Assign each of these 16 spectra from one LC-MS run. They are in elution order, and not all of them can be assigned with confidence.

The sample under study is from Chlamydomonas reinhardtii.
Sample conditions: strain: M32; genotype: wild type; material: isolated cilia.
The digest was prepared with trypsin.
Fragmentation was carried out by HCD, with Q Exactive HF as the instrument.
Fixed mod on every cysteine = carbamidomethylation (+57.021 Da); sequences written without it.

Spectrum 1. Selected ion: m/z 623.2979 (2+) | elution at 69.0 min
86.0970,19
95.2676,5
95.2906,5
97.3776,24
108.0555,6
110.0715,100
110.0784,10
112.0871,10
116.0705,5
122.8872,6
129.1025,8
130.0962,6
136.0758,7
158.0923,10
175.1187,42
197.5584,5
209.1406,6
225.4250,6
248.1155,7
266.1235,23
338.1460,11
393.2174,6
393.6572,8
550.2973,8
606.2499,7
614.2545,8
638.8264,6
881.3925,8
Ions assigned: 175.1187 (y1), 550.2973 (y4), 881.3925 (y7), 266.1235 (b3), 158.0923 (y1-NH3), 248.1155 (b3-H2O), 110.0715 (immonium H), 112.0871 (immonium R-NH3)
What it could be:
1. AGHVDTDFVER (0.75)

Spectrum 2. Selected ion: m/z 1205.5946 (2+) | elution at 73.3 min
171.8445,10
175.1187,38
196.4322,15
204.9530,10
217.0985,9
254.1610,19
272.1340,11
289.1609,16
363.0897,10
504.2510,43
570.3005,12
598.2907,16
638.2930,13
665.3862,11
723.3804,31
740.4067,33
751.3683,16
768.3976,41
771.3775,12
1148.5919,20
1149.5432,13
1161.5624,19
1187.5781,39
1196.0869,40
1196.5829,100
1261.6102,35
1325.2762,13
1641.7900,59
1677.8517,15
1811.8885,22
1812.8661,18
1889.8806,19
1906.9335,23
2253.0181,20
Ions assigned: 175.1187 (y1), 289.1609 (y3), 504.2510 (y5), 1261.6102 (y13), 1641.7900 (y17), 1811.8885 (y19), 254.1610 (b2), 598.2907 (b5), 768.3976 (b7), 272.1340 (y3-NH3), 638.2930 (b6-NH3), 751.3683 (b7-NH3), 570.3005 (a5), 740.4067 (a7), 1196.0869 (parent-H2O 2+), 1196.5829 (parent-NH3 2+)
What it could be:
1. RPSQEGLPGPEASQASLAESQGGR with an M+1 precursor (0.90)
Intensity explained: 63%; Backbone bonds with an ion: 7 of 23

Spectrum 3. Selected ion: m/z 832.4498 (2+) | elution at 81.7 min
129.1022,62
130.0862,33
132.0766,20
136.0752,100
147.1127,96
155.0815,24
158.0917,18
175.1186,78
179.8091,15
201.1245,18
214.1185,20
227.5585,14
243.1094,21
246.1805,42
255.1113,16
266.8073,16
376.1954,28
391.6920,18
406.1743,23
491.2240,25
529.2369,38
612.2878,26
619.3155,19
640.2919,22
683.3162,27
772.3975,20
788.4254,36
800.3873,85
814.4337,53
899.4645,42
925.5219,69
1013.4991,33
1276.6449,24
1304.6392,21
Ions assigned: 147.1127 (y1), 246.1805 (y2), 529.2369 (b4), 800.3873 (b7), 899.4645 (b8), 1013.4991 (b9), 1304.6392 (b11), 129.1022 (y1-H2O), 130.0862 (y1-NH3), 683.3162 (b6-H2O), 391.6920 (b7-H2O 2+), 772.3975 (a7), 201.1245 (int. TV), 214.1185 (int. VN), 243.1094 (int. NQ), 406.1743 (int. NQY), 136.0752 (immonium Y)
What it could be:
1. RQEDATVVNQYIVK with an M+1 precursor (0.99)
Intensity explained: 58%; Backbone bonds with an ion: 7 of 13

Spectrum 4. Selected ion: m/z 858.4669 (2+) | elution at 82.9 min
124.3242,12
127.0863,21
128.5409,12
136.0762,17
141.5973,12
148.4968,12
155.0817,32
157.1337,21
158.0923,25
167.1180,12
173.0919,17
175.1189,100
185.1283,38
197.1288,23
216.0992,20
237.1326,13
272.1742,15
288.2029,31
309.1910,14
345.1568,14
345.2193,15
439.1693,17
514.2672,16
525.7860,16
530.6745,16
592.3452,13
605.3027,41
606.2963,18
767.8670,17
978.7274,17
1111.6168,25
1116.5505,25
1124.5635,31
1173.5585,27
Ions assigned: 175.1189 (y1), 605.3027 (y5), 514.2672 (y9 2+), 1124.5635 (y10), 185.1283 (b2), 592.3452 (b6), 1111.6168 (b11), 158.0923 (y1-NH3), 167.1180 (b2-H2O), 157.1337 (a2), 127.0863 (int. GP-CO), 155.0817 (int. GP), 216.0992 (int. SQ)
What it could be:
1. ALGPPRPPPLDSQTNR (0.85)
Intensity explained: 53%; Backbone bonds with an ion: 5 of 15

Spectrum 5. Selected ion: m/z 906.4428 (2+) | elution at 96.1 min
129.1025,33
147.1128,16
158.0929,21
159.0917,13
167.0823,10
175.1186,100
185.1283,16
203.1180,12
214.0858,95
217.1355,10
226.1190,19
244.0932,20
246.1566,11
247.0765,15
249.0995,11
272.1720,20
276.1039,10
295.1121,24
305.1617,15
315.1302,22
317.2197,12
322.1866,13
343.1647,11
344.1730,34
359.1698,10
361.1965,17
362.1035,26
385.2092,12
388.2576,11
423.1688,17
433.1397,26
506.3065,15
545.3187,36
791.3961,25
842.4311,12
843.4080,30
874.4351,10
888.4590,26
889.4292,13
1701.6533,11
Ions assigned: 147.1128 (y1), 317.2197 (y3), 388.2576 (y4), 295.1121 (b2), 423.1688 (b3), 129.1025 (y1-H2O), 359.1698 (b3-CH4SO), 874.4351 (parent-CH4SO 2+)
What it could be:
1. FM[Oxidation]QMNESVVVDQAAVK (0.75)

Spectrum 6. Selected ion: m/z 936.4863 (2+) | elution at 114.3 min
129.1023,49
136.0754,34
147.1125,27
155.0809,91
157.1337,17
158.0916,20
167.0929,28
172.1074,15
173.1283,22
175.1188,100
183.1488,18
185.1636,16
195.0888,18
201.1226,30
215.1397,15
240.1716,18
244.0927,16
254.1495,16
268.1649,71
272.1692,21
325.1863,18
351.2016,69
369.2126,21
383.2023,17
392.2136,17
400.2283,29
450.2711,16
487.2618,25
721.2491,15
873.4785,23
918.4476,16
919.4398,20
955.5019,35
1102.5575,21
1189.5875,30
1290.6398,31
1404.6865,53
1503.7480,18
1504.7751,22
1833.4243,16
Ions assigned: 175.1188 (y1), 400.2283 (y3), 487.2618 (y4), 955.5019 (y10), 1102.5575 (y11), 1189.5875 (y12), 1290.6398 (y13), 1404.6865 (y14), 1503.7480 (y15), 155.0809 (b2), 268.1649 (b3), 369.2126 (b4), 158.0916 (y1-NH3), 383.2023 (y3-NH3), 351.2016 (b4-H2O), 450.2711 (b5-H2O), 240.1716 (a3), 173.1283 (int. TV-CO), 201.1226 (int. TV), 215.1397 (int. LT)
What it could be:
1. PGLTVNTSFGGSGPLSPQR (0.99)
Intensity explained: 63%; Backbone bonds with an ion: 11 of 18

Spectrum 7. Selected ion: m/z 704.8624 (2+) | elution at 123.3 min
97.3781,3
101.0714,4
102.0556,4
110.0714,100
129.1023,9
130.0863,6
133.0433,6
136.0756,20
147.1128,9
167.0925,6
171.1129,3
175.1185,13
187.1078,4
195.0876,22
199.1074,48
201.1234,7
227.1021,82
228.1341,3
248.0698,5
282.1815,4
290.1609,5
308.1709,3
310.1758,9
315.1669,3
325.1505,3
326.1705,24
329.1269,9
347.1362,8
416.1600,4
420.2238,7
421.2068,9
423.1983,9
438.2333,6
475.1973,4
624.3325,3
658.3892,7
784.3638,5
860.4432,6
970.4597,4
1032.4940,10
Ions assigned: 147.1128 (y1), 310.1758 (y2), 438.2333 (y3), 624.3325 (y5), 784.3638 (y6), 970.4597 (y8), 227.1021 (b2), 326.1705 (b3), 129.1023 (y1-H2O), 130.0863 (y1-NH3), 420.2238 (y3-H2O), 421.2068 (y3-NH3), 199.1074 (a2), 187.1078 (int. SV), 201.1234 (int. LS), 228.1341 (int. VQ), 248.0698 (int. CS), 315.1669 (int. SVQ), 329.1269 (int. SVC-H2O), 347.1362 (int. SVC), 475.1973 (int. CSVQ), 101.0714 (immonium Q), 102.0556 (immonium E), 133.0433 (immonium C(cam)), 136.0756 (immonium Y)
What it could be:
1. PEVLSVCSVQYK (0.99)
Intensity explained: 60%; Backbone bonds with an ion: 8 of 11

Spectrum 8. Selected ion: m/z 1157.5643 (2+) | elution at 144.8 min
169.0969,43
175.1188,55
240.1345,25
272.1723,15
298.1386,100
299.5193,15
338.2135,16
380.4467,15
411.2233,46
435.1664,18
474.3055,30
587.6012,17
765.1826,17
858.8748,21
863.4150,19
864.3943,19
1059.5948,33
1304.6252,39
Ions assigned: 175.1188 (y1), 474.3055 (y4), 1304.6252 (y11), 169.0969 (b2), 298.1386 (b3), 411.2233 (b4)
What it could be:
1. PAEILAADGATPTKDNCDSVIR (0.90)
Intensity explained: 58%; Backbone bonds with an ion: 6 of 21

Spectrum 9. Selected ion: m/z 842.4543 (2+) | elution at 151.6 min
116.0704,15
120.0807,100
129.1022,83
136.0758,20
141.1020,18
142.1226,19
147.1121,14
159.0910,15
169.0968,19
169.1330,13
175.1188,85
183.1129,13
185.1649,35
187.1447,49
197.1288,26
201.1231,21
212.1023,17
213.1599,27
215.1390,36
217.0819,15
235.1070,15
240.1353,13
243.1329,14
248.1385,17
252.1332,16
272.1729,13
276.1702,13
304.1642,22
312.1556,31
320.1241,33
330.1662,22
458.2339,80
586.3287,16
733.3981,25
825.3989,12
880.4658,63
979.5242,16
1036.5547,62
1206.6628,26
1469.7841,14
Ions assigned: 175.1188 (y1), 304.1642 (y2), 458.2339 (y4), 586.3287 (y5), 733.3981 (y6), 880.4658 (y7), 1036.5547 (y9), 1206.6628 (y11), 215.1390 (b2), 330.1662 (b3), 197.1288 (b2-H2O), 312.1556 (b3-H2O), 187.1447 (a2), 217.0819 (int. TD), 276.1702 (int. FK), 320.1241 (int. DFG), 120.0807 (immonium F)
What it could be:
1. LTDFGLGVFFKPGER with an M+1 precursor (0.99)
Intensity explained: 60%; Backbone bonds with an ion: 10 of 14

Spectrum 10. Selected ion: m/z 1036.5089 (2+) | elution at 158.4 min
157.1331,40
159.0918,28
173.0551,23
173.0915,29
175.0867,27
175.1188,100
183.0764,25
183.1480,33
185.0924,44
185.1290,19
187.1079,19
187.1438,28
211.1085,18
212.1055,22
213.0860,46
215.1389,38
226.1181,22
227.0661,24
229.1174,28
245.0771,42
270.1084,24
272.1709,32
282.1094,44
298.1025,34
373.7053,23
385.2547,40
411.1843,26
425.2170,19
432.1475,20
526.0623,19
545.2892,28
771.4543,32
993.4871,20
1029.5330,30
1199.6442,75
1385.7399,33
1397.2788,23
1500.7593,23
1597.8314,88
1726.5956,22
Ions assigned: 175.1188 (y1), 385.2547 (y3), 545.2892 (y4), 771.4543 (y6), 1029.5330 (y8), 1199.6442 (y10), 1385.7399 (y12), 1500.7593 (y13), 1597.8314 (y14), 183.0764 (b2-H2O), 298.1025 (b3-H2O), 173.0915 (a2), 173.0551 (int. DG), 185.0924 (int. PD-CO), 187.1079 (int. SV), 213.0860 (int. PD)
What it could be:
1. EADGTPDSVGLEELICPLR with an M+1 precursor (0.98)
Intensity explained: 51%; Backbone bonds with an ion: 9 of 18

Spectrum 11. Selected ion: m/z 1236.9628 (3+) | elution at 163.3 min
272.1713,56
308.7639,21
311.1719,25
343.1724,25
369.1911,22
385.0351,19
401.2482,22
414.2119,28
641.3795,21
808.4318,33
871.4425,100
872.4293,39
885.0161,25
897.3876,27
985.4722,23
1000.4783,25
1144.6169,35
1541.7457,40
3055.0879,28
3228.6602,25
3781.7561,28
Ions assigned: 871.4425 (y7), 1000.4783 (y8), 343.1724 (b3), 414.2119 (b4), 808.4318 (b8), 1144.6169 (b12), 311.1719 (int. APAA)
What it could be:
1. RADAPPVTPAPAPAAAGAAAAGGSGLGPWSLEPLNWEGR with an M+2 precursor (0.30)
2. RADAPPVTPAPAPAAAGAAAAGGSGLGPWSLEPLN[Deamidated]WEGR with an M+1 precursor (0.25)
Either deamidation, or the instrument picked a heavier isotope.

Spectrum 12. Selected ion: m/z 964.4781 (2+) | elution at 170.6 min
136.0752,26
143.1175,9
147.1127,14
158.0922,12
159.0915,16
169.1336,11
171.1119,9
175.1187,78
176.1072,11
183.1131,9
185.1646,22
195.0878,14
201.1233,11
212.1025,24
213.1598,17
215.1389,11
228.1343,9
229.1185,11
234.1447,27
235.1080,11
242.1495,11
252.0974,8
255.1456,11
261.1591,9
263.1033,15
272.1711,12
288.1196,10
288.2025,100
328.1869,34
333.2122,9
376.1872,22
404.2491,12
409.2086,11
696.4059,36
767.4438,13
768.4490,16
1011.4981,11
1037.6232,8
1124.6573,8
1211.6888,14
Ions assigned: 147.1127 (y1), 234.1447 (y2), 333.2122 (y3), 404.2491 (y4), 1011.4981 (y9), 136.0752 (immonium Y), 159.0915 (immonium W)
What it could be:
1. FTNGPNWVDYLTDAVSK with an M+1 precursor (0.55)
2. FTN[Deamidated]GPNWVDYLTDAVSK (0.25)
Either deamidation, or the instrument picked a heavier isotope.

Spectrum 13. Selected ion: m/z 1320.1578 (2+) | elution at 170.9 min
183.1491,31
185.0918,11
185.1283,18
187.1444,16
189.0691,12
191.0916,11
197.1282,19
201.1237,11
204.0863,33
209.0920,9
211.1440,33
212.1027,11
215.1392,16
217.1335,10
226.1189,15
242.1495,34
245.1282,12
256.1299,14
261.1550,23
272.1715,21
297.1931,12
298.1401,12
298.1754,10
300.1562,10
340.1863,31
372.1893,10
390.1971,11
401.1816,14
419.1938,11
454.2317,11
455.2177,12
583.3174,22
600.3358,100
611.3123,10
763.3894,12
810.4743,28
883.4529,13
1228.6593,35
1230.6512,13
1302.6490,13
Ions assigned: 261.1550 (y2), 390.1971 (y3), 600.3358 (y5), 810.4743 (y7), 1228.6593 (y11), 185.1283 (b2), 242.1495 (b3), 372.1893 (y3-H2O), 583.3174 (y5-NH3), 298.1754 (int. SPL), 300.1562 (int. GIE), 340.1863 (int. PLE), 419.1938 (int. PFSS), 454.2317 (int. PLEN)
What it could be:
1. ALGMESCVGIEYVPFSSPLPLENK with an M+2 precursor (0.90)
Intensity explained: 47%; Backbone bonds with an ion: 7 of 23

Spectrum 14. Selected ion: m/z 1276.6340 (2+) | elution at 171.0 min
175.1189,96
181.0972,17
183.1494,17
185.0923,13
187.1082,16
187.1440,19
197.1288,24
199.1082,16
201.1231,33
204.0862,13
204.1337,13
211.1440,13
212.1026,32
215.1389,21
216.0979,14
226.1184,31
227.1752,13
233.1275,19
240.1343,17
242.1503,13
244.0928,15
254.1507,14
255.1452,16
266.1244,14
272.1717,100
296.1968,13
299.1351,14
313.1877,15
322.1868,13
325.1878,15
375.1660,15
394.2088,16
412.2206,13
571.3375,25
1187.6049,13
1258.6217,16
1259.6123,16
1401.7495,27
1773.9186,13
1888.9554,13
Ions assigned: 175.1189 (y1), 571.3375 (y4), 1187.6049 (y10), 1401.7495 (y12), 1773.9186 (y16), 1888.9554 (y17), 201.1231 (b2), 240.1343 (b3-H2O), 412.2206 (b5-H2O), 244.0928 (int. ADG)
What it could be:
1. SLGTAYADGDTVTLQSTQATPWLR (0.90)
Intensity explained: 31%; Backbone bonds with an ion: 7 of 23

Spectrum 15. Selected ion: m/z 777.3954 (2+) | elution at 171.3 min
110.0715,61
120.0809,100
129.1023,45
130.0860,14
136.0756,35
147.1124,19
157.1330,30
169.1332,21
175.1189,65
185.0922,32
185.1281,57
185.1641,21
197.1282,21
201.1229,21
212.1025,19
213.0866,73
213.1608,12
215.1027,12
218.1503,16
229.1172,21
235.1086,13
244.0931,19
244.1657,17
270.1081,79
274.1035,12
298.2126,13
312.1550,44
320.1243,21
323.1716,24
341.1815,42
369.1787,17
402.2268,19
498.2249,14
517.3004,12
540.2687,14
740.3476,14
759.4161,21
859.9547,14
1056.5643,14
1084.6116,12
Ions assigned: 147.1124 (y1), 218.1503 (y2), 517.3004 (y5), 1056.5643 (y10), 213.0866 (b2), 270.1081 (b3), 369.1787 (b4), 498.2249 (b5), 129.1023 (y1-H2O), 130.0860 (y1-NH3), 201.1229 (y2-NH3), 185.0922 (a2), 341.1815 (a4), 312.1550 (int. PVD), 540.2687 (int. PVDVE)
What it could be:
1. PDGVEPVDVEAEVAK (0.99)
Intensity explained: 40%; Backbone bonds with an ion: 7 of 14

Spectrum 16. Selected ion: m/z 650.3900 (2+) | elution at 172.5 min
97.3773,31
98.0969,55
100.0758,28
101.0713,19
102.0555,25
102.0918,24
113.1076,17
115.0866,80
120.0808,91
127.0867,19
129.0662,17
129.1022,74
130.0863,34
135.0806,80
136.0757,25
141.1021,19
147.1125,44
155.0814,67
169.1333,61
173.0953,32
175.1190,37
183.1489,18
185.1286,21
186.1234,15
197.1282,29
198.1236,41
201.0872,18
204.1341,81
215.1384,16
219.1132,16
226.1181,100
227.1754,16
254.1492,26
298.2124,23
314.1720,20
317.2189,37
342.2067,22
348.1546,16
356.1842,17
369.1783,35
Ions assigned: 147.1125 (y1), 204.1341 (y2), 317.2189 (y3), 226.1181 (b2), 129.1022 (y1-H2O), 130.0863 (y1-NH3), 186.1234 (y2-H2O), 198.1236 (a2), 298.2124 (int. LLA), 314.1720 (int. AEL), 348.1546 (int. FAE), 101.0713 (immonium Q), 102.0555 (immonium E), 120.0808 (immonium F)
What it could be:
1. PQFAELLALLGK (0.30)